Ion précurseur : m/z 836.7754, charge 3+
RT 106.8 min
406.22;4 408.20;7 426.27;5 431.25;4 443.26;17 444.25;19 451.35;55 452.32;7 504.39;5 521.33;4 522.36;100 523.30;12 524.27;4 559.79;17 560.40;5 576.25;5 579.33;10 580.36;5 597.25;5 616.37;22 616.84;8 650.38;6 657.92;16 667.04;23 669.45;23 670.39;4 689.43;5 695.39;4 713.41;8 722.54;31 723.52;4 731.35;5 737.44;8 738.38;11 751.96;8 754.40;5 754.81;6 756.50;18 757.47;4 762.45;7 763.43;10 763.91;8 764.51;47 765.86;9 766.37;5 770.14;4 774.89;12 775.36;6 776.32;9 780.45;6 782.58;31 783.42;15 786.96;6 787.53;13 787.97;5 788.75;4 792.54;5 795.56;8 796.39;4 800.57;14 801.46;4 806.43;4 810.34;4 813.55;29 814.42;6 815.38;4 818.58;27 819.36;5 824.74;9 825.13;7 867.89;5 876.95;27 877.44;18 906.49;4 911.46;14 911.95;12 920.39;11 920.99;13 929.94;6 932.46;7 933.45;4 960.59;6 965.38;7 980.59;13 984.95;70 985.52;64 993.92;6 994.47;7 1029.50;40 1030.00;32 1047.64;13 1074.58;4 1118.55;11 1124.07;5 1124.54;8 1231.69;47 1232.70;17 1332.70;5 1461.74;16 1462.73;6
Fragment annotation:
522.36,y2
984.95,b17-H2O++
451.35,y1
1231.69,b10
1030.00,b18++
722.54,b12-H2O++ or y11-H2O++
813.55,y5
876.95,b15++
669.45,y3
667.04,b11++
616.37,b10++
756.50,y4
1232.70,b10 13C
559.79,b9++
1461.74,b12 or y11
657.92,b11-H2O++
911.46,b16-H2O++
1047.64,y7
774.89,b13++
523.30,y2 13C
1118.55,b9
920.39,b16++
738.38,y4-H2O
824.74,y13++
795.56,y5-H2O
452.32,y1 13C
932.46,b7
960.59,y6
814.42,y5 13C
1332.70,b11
504.39,y2-H2O
670.39,y3 13C
757.47,y4 13C
796.39,y5-H2O 13C
933.45,b7 13C
What it could be: {"(tmtpro)-DGVGDLADAITESFGSFAK(tmtpro)": "99%"}
Modified residues: a TMTpro tag on the N-terminus and a TMTpro tag on K19; Monoisotopic mass: 2507.3041 Da; Precursor error: +0.1 ppm; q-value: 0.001; Species: Streptomyces formicae; Measured neutral mass: 2507.304 Da; Cleavage: one end was not made by the enzyme

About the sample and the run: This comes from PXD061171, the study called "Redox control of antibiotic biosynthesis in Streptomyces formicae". Biological source: Streptomyces formicae. Recorded for this sample: material: whole-cell biomass; medium: SFM agar; time: 5 days growth. Protein cleavage by trypsin. Recorded with CID fragmentation (instrument: Orbitrap Eclipse). The fragment scans are low resolution (about ±0.5 m/z).